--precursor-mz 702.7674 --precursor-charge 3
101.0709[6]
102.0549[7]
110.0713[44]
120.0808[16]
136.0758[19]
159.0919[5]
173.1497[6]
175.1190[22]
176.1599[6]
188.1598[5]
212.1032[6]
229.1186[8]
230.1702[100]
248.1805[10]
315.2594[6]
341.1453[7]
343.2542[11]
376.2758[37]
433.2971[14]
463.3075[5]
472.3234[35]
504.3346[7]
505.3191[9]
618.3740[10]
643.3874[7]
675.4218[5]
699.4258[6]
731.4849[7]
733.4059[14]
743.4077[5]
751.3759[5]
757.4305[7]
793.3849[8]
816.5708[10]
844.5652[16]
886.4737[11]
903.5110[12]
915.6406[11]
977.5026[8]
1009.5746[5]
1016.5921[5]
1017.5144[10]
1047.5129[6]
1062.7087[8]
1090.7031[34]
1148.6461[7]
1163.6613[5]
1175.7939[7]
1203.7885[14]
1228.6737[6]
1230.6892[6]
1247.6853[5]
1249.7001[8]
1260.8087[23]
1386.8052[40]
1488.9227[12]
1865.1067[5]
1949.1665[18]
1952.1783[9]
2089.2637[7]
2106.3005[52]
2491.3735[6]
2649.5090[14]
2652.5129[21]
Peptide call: [TMT6plex]-SGK[TMT6plex]LVFLGLDNAGK[TMT6plex]
Conf.: very strong, 99%
Molecular formula: C88[13C]12H167N20[15N]3O25
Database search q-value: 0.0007
Source protein: Small COPII coat GTPase SAR1A (SAR1A, Q9NR31)
Residues: 25-38
Protein's organism: Homo sapiens
Neutral mass: 2105.280 Da
Order not fixed by the main ion series: S1-K3
Labelled peaks: y1 = 376.2758; y2 = 433.2971; y3 = 504.3346; y4 = 618.3740; y5 = 733.4059; y7 = 903.5110; y8 = 1016.5921; y9 = 1163.6613; b3 = 731.4849; b4 = 844.5652; b5^2 = 472.3234; b6 = 1090.7031; b7 = 1203.7885; b8 = 1260.8087; b10 = 1488.9227; a4 = 816.5708; a6 = 1062.7087; a7 = 1175.7939; precursor = 2106.3005; imm. F = 120.0808; intact tag = 230.1702

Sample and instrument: The sample comes from Homo sapiens. Conditions of this sample: material: esophageal biopsy; multiplexed: Barrett's esophagus, paired adjacent normal and non-Barrett's control biopsies. The proteins had been digested by trypsin. Mass spectrometer: Q Exactive HF-X. Peaks come from MaxQuant's processed lists, in which most multiply charged fragments are given as 1+.